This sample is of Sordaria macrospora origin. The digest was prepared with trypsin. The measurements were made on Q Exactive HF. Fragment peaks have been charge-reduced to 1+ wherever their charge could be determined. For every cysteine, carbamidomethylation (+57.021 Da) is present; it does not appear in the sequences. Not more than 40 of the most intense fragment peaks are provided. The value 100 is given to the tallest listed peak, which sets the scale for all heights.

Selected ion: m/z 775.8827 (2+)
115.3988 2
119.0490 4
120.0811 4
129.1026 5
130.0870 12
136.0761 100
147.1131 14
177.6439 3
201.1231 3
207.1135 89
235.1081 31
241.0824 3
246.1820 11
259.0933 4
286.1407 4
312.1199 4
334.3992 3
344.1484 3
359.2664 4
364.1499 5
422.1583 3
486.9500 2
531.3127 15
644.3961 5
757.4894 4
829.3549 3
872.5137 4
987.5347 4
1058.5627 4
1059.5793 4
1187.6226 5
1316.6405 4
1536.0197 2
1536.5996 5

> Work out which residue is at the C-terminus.
Lysine (K)

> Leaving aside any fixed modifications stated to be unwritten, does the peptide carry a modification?
Reportable modification: yes; deamidation on N6.

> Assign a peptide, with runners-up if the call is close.
#1 AYEEAN(deam)DLLGDIVK: 99%

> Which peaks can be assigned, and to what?
129.1026 = y1-H2O; 130.0870 = y1-NH3; 136.0761 = immonium Y; 147.1131 = y1; 207.1135 = a2; 235.1081 = b2; 241.0824 = internal-EE-H2O; 246.1820 = y2; 259.0933 = internal-EE; 286.1407 = internal-LGD; 344.1484 = internal-N(deam)DL; 359.2664 = y3; 364.1499 = b3; 422.1583 = internal-YEE; 531.3127 = y5; 644.3961 = y6; 757.4894 = y7; 872.5137 = y8; 987.5347 = y9; 1058.5627 = y10; 1187.6226 = y11; 1316.6405 = y12

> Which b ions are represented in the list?
b2 and b3.